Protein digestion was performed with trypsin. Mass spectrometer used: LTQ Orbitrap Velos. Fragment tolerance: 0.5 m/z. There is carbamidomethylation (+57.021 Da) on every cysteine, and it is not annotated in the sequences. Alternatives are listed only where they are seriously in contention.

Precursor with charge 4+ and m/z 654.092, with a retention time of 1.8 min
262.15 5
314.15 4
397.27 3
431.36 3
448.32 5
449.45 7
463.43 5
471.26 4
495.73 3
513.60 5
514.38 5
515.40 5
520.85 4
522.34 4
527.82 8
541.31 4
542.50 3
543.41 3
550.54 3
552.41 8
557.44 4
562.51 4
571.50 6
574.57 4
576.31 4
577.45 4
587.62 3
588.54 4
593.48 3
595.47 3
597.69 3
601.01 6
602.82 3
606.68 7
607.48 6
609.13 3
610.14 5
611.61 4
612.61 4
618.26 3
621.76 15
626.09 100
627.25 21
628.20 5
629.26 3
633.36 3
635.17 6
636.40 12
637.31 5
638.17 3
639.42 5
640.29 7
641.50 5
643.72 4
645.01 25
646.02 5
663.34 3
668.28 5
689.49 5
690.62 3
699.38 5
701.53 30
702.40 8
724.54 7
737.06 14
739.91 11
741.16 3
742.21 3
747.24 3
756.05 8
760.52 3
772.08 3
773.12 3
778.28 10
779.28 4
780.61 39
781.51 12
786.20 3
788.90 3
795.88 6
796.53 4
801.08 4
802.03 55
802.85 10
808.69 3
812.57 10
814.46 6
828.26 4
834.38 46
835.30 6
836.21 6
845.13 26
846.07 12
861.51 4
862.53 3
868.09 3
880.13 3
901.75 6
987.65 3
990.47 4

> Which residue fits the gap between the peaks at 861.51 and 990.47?
The residue mass of glutamate (E) is 129.04, which matches the gap of 128.96.

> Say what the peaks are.
262.15 -> y2 +DK, 576.31 -> y5 +KGE, 861.51 -> y8 +TAL, 990.47 -> y9 +E, 645.01 -> y12(2+) +NAL, 737.06 -> y14(2+) +AL, 780.61 -> y15(2+) +S, 845.13 -> y16(2+) +E, 739.91 -> y21(3+), 778.28 -> y22(3+) +D, 802.03 -> y23(3+) +A, 834.38 -> y24(3+) +P, 397.27 -> b4, 640.29 -> b6 +DK, 527.82 -> b10(2+), 701.53 -> y13(2+) or y20(3+), 812.57 -> b16(2+) or b8

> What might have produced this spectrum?
1. LPADDKTAIESALNALETALKGEDK | very high

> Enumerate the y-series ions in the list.
y2, y5, y8, y9, y12, y14, y15, y16, y21, y22, y23 and y24.

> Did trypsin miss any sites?
missed=2; after K6 and K21.